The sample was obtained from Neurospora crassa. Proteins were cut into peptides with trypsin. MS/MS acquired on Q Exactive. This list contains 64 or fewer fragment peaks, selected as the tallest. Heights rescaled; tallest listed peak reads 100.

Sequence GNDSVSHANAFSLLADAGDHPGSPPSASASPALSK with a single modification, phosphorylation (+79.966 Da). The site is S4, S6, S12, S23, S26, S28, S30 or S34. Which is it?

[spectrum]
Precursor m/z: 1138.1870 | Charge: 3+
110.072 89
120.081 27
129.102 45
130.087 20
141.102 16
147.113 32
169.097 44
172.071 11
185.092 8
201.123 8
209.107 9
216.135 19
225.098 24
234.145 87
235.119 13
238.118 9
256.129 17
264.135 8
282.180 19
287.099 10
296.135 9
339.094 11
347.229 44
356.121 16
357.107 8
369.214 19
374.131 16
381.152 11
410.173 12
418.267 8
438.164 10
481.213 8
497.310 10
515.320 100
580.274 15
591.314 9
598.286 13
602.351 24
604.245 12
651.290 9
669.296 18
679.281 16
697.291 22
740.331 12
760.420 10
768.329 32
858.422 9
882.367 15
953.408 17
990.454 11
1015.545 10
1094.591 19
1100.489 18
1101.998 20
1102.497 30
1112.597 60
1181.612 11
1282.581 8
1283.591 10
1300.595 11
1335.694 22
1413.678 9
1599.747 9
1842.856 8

The fragment evidence, y(11) at 1015.545 and y(12) at 1112.597, agrees with S23 but not with S26. The fragment evidence, y(8) at 760.420, y(11) at 1015.545 and y(12) at 1112.597, agrees with S23 but not with S28. S23 fits y(6) at 602.351, y(8) at 760.420 and y(12) at 1112.597; the alternative, S30, fails to. The site of modification is S23; the peptide is GNDSVSHANAFSLLADAGDHPGS[Phospho]PPSASASPALSK.

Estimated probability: 99%
Peaks accounted for: immonium H = 110.07, immonium F = 120.08, y(1)-H2O = 129.10, y(1)-NH3 = 130.09, int PA-CO = 141.10, y(1) = 147.11, int PA = 169.10, b(2) = 172.07, int PS = 185.09, y(4)-NH3²⁺ = 201.12, y(2)-H2O = 216.14, int SH = 225.10, y(2) = 234.15, int HP = 235.12, int PSA-H2O = 238.12, int PSA = 256.13, int PAL = 282.18, b(3) = 287.10, int SHA = 296.14, y(3) = 347.23, b(4)-H2O = 356.12, b(4)-NH3 = 357.11, int SPAL = 369.21, b(4) = 374.13, int AGDH = 381.15, y(4) = 418.27, y(5)-H2O = 497.31, y(5) = 515.32, y(13)-H3PO4²⁺ = 591.31, y(6) = 602.35, a(7) = 669.30, b(7)-H2O = 679.28, b(7) = 697.29, a(8) = 740.33, y(8) = 760.42, b(8) = 768.33, y(19)-H3PO4²⁺ = 858.42, b(9) = 882.37, b(10) = 953.41, b(20)²⁺ = 990.45, y(11) = 1015.55, y(12)-H2O = 1094.59, b(23)-H3PO4²⁺ = 1102.00, b(23)-H3PO4²⁺ isotope = 1102.50, y(12) = 1112.60, y(13)-H3PO4 = 1181.61, b(13)-H2O = 1282.58, b(13)-H2O isotope = 1283.59, b(13) = 1300.60, y(15)-H3PO4 = 1335.69, b(14) = 1413.68, b(16) = 1599.75